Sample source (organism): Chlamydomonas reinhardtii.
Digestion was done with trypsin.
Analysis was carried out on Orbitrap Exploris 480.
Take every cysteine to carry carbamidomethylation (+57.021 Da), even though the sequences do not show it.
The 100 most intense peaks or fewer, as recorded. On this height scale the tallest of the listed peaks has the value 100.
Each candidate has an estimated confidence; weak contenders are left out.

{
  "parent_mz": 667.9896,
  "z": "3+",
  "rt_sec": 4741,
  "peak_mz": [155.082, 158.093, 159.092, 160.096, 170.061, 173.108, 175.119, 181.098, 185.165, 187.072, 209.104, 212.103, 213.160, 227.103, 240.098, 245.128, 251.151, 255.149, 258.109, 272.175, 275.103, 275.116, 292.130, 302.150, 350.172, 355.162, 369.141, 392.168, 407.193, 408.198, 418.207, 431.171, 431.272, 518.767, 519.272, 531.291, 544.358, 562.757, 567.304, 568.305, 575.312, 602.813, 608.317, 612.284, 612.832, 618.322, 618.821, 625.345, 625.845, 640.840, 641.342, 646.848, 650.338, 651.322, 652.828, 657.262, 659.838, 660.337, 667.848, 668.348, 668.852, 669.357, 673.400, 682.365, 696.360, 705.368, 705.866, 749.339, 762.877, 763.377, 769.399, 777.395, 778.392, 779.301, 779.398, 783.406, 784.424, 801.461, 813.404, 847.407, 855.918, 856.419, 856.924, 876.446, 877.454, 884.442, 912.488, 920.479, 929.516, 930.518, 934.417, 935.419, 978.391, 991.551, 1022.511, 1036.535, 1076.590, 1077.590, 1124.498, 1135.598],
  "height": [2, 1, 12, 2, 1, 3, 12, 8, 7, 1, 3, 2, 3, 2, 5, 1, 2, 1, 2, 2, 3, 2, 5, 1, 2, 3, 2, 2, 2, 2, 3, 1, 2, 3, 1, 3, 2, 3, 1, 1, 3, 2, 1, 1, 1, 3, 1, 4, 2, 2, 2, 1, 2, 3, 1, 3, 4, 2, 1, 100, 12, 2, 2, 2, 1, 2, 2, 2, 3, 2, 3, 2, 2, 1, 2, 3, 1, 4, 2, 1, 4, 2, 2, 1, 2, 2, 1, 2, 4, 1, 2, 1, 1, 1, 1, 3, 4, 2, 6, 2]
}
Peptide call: YQWDQ[Deamidated]GFFQQEIQKR, firm, 99%
Molecular formula: C92H128N24O27; Calculated monoisotopic mass: 2000.9381 Da; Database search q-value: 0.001; Species: Chlamydomonas reinhardtii; Observed mass: 2000.947 Da
Annotated peaks:
- y1-NH3, 158.09
- imm W, 159.09
- imm W 13C, 160.10
- y1, 175.12
- b2-NH3, 275.10
- b2, 292.13
- y3, 431.27
- y4, 544.36
- y10^2+, 640.84
- y10^2+ 13C, 641.34
- y5, 673.40
- y11-H2O^2+, 696.36
- y11^2+, 705.37
- y11^2+ 13C, 705.87
- y12^2+, 762.88
- y12^2+ 13C, 763.38
- b6, 779.30
- y6, 801.46
- y13-NH3^2+, 847.41
- y13^2+, 855.92
- y13^2+ 13C, 856.42
- y13^2+ 13C2, 856.92
- y7-NH3, 912.49
- y7, 929.52
- y7 13C, 930.52
- y8, 1076.59
- y8 13C, 1077.59